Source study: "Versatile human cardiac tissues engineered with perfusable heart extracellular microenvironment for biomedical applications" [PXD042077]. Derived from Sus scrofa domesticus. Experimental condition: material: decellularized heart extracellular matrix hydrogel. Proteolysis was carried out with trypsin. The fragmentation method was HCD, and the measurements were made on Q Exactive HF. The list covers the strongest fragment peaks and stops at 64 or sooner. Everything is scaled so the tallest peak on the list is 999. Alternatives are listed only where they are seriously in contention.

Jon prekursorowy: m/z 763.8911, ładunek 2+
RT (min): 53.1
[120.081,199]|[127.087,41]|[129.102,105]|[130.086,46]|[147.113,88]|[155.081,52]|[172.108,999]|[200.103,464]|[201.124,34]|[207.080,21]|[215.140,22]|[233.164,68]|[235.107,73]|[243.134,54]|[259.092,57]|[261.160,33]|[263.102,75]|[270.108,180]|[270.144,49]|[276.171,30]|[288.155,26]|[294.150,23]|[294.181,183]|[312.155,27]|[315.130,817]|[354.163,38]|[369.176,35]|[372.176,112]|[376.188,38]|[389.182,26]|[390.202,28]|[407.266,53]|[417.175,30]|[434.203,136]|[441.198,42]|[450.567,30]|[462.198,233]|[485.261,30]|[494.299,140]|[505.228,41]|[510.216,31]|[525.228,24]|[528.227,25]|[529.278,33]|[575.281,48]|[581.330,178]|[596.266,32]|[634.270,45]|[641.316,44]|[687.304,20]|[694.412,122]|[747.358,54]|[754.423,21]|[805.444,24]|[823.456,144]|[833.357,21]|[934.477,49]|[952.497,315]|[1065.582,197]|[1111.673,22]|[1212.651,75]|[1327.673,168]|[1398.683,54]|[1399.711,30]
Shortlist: {"[Carbamidomethyl]-AADFIEELSSLFK": "70%"}
Neutral mass: 1525.768 Da
Annotated peaks:
  172.108 a2
  315.130 b3
  200.103 b2
  952.497 y8
  462.198 b4
  120.081 immonium F
  1065.582 y9
  294.181 y2
  581.330 y5
  1327.673 y11
  823.456 y7
  494.299 y4
  434.203 a4
  694.412 y6
  372.176 int IEE
  129.102 y1-H2O
  147.113 y1
  1212.651 y10
  263.102 int DF
  235.107 int DF-CO
  233.164 int FI-CO
  259.092 int EE
  243.134 int IE
  407.266 y3
  270.144 int LSS-H2O
  575.281 b5
  130.086 y1-NH3
  505.228 int DFIE
  376.188 int DFI
  354.163 int IEE-H2O
  201.124 int LS
  261.160 int FI
  276.171 y2-H2O
  485.261 int IEEL
  390.202 int FIE
  288.155 int LSS
  805.444 y7-H2O
  215.140 int IE-CO